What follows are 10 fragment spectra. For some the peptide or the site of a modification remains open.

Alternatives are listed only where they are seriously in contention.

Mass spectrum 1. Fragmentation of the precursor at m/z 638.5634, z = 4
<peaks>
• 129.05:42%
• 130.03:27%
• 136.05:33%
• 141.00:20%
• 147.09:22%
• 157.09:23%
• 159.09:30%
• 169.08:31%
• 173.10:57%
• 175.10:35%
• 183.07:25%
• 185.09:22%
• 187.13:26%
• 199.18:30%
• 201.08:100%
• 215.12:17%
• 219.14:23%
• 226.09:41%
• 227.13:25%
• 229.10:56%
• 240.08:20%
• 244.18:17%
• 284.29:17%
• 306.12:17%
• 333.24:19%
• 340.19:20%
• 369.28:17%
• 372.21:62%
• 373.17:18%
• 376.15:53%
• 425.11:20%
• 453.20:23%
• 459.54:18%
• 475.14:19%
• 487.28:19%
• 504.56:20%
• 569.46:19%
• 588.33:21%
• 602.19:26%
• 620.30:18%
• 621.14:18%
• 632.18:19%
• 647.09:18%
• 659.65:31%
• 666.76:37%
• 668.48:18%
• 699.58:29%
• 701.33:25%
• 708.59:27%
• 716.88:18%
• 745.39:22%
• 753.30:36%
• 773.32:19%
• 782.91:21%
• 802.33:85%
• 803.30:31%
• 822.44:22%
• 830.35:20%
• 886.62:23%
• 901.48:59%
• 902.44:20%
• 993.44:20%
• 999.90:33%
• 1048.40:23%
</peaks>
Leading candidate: LSPASPELILDHDRSS(+79.97)PSSGHLR
P(correct): 0.80
Next best: LSPASPELILDHDRS(+79.97)SPSSGHLR (0.15)
Precursor neutral mass: 2550.224 Da
Interpreted peaks for the leading candidate: 175.10 y(1) | 425.11 y(3) | 753.30 y(7) | 708.59 y(12)++ | 999.90 y(17)++ | 1048.40 y(18)++ | 201.08 b(2) | 369.28 b(4) | 157.09 y(1)-H2O | 716.88 y(13)-H3PO4++ | 886.62 y(16)-H3PO4++ | 183.07 b(2)-H2O | 173.10 a(2) | 773.32 b(14)++ or y(14)-H3PO4++ | 822.44 y(8)-H3PO4 or y(14)++

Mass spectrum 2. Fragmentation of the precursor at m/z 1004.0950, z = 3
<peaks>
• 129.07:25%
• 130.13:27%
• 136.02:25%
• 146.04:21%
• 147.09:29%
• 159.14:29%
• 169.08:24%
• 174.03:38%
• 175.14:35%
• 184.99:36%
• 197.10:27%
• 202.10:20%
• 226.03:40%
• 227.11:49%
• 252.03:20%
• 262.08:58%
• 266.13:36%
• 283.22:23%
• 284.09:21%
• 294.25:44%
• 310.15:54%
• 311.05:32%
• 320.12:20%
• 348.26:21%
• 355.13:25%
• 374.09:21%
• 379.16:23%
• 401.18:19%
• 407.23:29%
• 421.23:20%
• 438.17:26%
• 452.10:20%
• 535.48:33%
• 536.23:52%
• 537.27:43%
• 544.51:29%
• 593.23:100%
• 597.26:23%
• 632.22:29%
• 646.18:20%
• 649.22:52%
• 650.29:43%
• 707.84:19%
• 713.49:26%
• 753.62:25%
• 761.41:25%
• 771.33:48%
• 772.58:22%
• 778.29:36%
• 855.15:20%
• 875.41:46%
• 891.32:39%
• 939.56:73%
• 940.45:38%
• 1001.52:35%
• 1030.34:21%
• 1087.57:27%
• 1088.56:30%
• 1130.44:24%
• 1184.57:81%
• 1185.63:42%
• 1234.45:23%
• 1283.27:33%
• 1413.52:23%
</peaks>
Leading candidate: not identified
Precursor neutral mass: 3009.263 Da

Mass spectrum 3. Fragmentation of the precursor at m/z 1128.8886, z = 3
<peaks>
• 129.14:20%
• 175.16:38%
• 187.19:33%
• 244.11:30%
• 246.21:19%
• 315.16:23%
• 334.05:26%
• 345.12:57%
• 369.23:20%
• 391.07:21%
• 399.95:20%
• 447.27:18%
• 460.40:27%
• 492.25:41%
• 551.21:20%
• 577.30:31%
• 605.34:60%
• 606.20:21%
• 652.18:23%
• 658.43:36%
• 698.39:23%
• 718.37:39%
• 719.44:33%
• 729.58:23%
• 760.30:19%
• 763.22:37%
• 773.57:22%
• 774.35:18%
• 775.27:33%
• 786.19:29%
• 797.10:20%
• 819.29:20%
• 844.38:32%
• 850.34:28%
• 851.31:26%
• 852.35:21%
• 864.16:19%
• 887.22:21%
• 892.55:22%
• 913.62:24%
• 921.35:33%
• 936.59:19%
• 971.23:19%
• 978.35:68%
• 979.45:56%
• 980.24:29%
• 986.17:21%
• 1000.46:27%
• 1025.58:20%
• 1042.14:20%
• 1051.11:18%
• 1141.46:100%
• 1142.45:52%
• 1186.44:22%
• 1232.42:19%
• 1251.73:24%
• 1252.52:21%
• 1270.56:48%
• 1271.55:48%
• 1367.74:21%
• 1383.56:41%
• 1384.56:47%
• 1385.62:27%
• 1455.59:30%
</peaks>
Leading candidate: no peptide assigned
Precursor neutral mass: 3383.644 Da

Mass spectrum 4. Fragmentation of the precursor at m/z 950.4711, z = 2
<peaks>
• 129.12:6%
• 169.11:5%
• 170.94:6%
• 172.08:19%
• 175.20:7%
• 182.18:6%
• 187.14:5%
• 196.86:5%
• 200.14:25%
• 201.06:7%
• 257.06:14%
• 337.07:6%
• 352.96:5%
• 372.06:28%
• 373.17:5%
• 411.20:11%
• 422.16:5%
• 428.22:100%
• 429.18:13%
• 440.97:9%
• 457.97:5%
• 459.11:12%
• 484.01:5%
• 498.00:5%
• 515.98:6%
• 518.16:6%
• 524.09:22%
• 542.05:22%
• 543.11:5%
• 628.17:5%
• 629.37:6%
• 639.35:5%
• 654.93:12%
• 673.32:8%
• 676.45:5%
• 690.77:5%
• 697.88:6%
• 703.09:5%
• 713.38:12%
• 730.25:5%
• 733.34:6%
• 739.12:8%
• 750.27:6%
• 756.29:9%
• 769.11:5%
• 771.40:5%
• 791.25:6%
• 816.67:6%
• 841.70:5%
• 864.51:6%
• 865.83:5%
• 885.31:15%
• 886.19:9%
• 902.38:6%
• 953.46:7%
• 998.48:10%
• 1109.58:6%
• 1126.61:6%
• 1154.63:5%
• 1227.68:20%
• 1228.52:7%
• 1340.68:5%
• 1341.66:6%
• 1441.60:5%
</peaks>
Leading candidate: QDKSLTTKIEVDS(+79.97)LSR
P(correct): 0.50
Next best: QDKSLTTKIEVDSLS(+79.97)R (0.45)
Precursor neutral mass: 1898.928 Da
Interpreted peaks for the leading candidate: 175.20 y(1) | 542.05 y(4) | 885.31 y(7) | 998.48 y(8) | 1227.68 y(10) | 1441.60 y(12) | 372.06 b(3) | 459.11 b(4) | 673.32 b(6) | 902.38 b(8) | 524.09 y(4)-H2O | 639.35 y(5)-H2O | 1109.58 y(9)-NH3 | 440.97 b(4)-H2O | 1340.68 b(12)-H2O | 1341.66 b(12)-NH3 | 756.29 y(6) or b(7)-H2O | 373.17 b(3) M+1 | 543.11 y(4) M+1 | 886.19 y(7) M+1 | 1228.52 y(10) M+1

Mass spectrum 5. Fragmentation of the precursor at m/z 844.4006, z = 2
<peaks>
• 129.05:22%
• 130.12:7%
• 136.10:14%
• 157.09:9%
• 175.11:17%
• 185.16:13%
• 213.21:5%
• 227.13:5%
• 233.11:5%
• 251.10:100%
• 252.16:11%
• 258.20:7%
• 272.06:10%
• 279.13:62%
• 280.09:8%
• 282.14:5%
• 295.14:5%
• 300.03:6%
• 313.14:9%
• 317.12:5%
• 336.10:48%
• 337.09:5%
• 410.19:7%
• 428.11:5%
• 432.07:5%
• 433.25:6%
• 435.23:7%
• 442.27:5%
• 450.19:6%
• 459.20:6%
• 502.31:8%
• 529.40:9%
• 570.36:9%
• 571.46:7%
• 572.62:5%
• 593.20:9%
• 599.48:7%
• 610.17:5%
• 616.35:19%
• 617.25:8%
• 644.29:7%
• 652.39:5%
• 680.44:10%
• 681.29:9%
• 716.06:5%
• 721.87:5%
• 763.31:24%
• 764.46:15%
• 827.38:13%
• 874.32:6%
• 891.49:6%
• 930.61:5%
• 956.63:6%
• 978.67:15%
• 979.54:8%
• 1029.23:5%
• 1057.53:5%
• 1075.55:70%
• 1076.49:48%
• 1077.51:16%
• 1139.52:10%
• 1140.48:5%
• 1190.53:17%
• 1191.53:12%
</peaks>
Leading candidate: no reliable match
Precursor neutral mass: 1686.787 Da

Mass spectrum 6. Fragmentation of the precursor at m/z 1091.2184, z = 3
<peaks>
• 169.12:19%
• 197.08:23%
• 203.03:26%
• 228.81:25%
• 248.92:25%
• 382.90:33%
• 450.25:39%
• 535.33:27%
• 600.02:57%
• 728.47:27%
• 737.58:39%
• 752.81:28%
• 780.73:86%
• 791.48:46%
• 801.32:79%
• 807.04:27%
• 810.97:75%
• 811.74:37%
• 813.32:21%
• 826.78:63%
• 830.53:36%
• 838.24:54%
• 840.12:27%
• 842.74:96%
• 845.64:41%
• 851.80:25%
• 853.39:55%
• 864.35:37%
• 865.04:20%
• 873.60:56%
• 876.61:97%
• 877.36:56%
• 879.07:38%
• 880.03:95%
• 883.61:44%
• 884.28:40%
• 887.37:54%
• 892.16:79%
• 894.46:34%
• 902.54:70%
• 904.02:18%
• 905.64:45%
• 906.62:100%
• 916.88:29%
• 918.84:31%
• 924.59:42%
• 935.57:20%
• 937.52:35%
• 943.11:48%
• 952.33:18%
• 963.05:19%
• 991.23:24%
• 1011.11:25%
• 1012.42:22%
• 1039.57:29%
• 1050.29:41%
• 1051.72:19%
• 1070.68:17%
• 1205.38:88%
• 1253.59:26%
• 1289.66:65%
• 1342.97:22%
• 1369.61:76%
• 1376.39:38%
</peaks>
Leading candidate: not identified
Precursor neutral mass: 3270.633 Da

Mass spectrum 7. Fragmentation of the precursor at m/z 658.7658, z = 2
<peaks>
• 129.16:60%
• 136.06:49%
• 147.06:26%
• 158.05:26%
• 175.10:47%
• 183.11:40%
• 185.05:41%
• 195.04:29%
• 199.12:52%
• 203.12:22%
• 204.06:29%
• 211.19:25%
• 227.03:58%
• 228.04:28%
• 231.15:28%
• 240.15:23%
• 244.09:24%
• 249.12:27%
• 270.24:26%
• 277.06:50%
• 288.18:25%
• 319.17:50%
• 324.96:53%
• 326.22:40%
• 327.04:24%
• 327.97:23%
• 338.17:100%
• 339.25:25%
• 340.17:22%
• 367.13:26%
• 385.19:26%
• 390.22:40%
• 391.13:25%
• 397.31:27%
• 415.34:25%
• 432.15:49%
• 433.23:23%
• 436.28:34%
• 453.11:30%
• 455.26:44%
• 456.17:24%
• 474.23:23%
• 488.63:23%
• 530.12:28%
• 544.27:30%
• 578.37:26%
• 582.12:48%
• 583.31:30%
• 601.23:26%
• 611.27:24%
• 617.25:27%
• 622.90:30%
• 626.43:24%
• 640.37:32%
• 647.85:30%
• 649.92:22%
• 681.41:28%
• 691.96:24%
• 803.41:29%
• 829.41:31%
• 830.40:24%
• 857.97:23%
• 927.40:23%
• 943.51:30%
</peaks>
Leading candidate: none found
Precursor neutral mass: 1315.517 Da

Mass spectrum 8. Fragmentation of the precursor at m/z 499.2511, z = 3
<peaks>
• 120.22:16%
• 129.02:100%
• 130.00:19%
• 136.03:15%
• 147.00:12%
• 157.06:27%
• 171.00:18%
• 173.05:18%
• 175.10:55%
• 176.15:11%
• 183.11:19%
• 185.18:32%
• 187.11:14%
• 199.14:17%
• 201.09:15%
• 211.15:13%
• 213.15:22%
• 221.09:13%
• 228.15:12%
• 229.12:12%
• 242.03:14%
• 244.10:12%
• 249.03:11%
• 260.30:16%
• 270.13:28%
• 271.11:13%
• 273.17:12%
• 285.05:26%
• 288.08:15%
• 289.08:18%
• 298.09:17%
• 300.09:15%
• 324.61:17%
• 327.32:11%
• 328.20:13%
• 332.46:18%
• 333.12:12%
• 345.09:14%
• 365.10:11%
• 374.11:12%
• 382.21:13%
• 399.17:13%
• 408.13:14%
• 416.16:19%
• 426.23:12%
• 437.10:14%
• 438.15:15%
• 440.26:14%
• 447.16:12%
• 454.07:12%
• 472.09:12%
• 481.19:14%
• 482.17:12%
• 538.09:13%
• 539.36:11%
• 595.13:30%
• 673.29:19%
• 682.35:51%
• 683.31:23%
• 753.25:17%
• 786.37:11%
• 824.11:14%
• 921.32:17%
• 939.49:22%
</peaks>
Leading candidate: unassigned
Precursor neutral mass: 1494.731 Da

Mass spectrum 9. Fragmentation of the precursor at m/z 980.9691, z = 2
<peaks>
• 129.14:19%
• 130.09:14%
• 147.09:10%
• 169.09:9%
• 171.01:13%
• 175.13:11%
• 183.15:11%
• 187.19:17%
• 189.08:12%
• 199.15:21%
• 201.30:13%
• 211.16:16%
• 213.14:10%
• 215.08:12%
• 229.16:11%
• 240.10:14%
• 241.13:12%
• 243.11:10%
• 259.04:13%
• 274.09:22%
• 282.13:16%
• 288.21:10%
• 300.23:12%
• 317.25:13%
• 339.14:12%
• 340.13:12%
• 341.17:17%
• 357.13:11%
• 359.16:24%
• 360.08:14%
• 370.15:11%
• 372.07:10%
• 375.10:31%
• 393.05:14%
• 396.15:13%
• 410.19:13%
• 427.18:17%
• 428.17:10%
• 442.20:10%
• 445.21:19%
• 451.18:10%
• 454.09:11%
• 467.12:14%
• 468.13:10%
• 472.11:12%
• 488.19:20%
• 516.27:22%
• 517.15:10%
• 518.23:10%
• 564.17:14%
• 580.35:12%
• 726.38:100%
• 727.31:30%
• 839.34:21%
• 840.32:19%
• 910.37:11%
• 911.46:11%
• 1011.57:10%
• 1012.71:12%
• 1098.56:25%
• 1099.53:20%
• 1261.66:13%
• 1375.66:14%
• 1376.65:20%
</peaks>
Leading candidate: S(+79.97)TCTINYSTALPLAQGIK
P(correct): 0.35
Next best: ST(+79.97)CTINYSTALPLAQGIK (0.30); STCT(+79.97)INYSTALPLAQGIK (0.15); something unlisted (0.20)
Precursor neutral mass: 1959.924 Da
Interpreted peaks for the leading candidate: 147.09 y(1) | 317.25 y(3) | 445.21 y(4) | 516.27 y(5) | 726.38 y(7) | 839.34 y(8) | 1011.57 y(10) | 1098.56 y(11) | 1261.66 y(12) | 1375.66 y(13) | 372.07 b(3) | 129.14 y(1)-H2O | 243.11 y(2)-NH3 | 427.18 y(4)-H2O | 171.01 b(2)-H3PO4 | 274.09 b(3)-H3PO4 | 375.10 b(4)-H3PO4 | 488.19 b(5)-H3PO4 | 517.15 y(5) M+1 | 727.31 y(7) M+1 | 1099.53 y(11) M+1

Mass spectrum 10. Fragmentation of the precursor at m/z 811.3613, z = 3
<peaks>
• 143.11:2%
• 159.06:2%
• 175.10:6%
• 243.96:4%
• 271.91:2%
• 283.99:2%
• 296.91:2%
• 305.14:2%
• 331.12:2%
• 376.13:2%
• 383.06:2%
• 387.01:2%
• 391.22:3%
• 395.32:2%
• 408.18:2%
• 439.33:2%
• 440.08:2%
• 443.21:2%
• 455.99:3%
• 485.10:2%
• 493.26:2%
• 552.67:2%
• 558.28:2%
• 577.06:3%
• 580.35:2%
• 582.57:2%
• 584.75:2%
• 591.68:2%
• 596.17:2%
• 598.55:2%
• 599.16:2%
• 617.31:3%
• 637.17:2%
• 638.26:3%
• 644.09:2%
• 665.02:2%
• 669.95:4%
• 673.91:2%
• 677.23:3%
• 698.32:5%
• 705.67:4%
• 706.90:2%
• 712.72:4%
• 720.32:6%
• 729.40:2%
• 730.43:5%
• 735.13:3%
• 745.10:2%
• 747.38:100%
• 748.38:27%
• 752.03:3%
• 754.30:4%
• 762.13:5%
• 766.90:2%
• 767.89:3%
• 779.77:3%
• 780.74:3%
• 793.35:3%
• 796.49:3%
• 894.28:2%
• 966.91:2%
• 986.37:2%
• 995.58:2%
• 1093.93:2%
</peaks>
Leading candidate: unknown
Precursor neutral mass: 2431.062 Da

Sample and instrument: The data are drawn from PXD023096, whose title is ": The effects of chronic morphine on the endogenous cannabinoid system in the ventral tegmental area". The material is from Rattus norvegicus. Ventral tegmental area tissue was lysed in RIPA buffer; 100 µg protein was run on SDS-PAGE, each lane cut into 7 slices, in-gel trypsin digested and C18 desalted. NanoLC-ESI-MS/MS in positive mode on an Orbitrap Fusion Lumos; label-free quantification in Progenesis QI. The experiment used Orbitrap Fusion Lumos as its mass spectrometer. Fragments were measured at unit resolution, so match them within 0.5 m/z.